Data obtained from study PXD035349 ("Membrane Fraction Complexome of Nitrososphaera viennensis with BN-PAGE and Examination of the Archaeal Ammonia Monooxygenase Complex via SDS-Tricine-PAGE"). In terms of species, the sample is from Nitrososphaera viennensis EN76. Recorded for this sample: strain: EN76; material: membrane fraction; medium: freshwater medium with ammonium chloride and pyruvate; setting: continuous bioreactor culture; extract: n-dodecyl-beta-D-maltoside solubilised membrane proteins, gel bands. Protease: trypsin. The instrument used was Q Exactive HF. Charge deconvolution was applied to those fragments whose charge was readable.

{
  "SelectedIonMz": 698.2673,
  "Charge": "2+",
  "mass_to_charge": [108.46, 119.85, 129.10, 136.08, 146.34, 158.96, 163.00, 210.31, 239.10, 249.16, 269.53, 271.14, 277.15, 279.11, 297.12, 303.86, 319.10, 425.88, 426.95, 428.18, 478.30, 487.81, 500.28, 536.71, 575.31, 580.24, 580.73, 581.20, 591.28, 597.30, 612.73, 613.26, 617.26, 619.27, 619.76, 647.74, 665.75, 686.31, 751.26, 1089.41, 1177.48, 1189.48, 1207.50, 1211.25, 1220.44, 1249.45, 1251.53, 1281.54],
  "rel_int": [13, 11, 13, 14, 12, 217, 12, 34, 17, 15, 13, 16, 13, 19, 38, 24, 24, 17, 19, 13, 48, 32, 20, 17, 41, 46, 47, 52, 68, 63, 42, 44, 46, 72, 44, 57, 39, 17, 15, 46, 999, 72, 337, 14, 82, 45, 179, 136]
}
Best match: not identified
Neutral mass: 1394.520 Da